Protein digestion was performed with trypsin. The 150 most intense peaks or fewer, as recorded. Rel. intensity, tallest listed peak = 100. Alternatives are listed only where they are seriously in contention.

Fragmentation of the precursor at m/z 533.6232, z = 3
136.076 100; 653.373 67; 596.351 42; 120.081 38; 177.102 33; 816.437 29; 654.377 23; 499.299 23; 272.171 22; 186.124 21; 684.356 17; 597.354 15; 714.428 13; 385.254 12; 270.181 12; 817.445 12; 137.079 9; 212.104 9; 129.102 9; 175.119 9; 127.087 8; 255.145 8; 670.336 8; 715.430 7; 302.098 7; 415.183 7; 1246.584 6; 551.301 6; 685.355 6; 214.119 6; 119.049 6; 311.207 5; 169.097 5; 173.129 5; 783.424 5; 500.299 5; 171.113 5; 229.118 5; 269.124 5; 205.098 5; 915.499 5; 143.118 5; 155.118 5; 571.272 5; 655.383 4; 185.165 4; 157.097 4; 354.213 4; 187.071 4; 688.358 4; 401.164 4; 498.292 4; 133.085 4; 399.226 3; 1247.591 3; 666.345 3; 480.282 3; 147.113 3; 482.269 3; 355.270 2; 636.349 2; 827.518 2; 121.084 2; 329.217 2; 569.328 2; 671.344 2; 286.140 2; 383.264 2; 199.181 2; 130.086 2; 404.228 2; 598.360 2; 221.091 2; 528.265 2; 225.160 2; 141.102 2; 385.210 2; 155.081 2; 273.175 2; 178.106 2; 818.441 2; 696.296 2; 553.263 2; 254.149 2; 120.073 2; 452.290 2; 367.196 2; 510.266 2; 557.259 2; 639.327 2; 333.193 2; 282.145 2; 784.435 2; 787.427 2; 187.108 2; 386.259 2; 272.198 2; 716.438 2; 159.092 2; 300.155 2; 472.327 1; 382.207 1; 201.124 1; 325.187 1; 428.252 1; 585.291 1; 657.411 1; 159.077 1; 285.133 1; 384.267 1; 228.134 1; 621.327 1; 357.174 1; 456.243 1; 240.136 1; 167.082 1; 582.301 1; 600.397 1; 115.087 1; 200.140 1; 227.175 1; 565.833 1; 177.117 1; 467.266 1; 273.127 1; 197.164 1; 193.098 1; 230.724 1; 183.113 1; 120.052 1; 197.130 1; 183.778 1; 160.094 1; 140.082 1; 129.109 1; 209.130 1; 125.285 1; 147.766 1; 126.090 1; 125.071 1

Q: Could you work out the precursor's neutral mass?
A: 1597.848 Da, i.e. (m/z − 1.00728) × 3.

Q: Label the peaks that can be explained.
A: 136.08 -> imm(Y), 653.37 -> y6, 596.35 -> y5, 816.44 -> y7, 654.38 -> y6 isotope, 499.30 -> y4, 272.17 -> y2, 684.36 -> b7, 597.35 -> y5 isotope, 385.25 -> y3, 270.18 -> b3, 817.45 -> y7 isotope, 137.08 -> imm(Y) isotope, 212.10 -> internal PN, 129.10 -> a2, 175.12 -> y1, 127.09 -> internal GP-CO, 255.15 -> y2-NH3, 302.10 -> internal DAD, 415.18 -> internal LDAD, 685.36 -> b7 isotope, 783.42 -> b8, 500.30 -> y4 isotope, 171.11 -> internal GL, 229.12 -> internal LD, 269.12 -> internal GPN, 915.50 -> y8, 143.12 -> internal GL-CO, 655.38 -> y6 2nd isotope, 157.10 -> b2, 187.07 -> internal DA, 401.16 -> internal DADV, 498.29 -> b5, 399.23 -> internal GLLD, 666.35 -> b7-H2O, 480.28 -> b5-H2O, 482.27 -> y4-NH3, 355.27 -> a4, 636.35 -> y6-NH3, 569.33 -> b6, 286.14 -> internal ADV, 383.26 -> b4, 199.18 -> internal LL-CO, 598.36 -> y5 2nd isotope, 221.09 -> internal YG, 155.08 -> internal GP, 273.18 -> y2 isotope, 386.26 -> y3 isotope, 300.16 -> internal LDA, 382.21 -> internal GPNI, 201.12 -> internal LD-CO, 325.19 -> internal PNI, 159.08 -> internal DA-CO, 228.13 -> internal NI, 200.14 -> internal NI-CO, 227.18 -> internal LL, 193.10 -> internal YG-CO

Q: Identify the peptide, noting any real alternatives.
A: VGLLDADVYGPNIPR
Est. probability: 0.99
Alternatives: -

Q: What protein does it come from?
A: Iron-sulfur cluster carrier protein (mrp, O24999, Helicobacter pylori), residues 129 to 143.

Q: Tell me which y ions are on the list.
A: y1, y2, y3, y4, y5, y6, y7 and y8.

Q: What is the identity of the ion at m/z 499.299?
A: Assignment for m/z 499.299: y4, i.e. the last 4 residues (NIPR), charge 1+.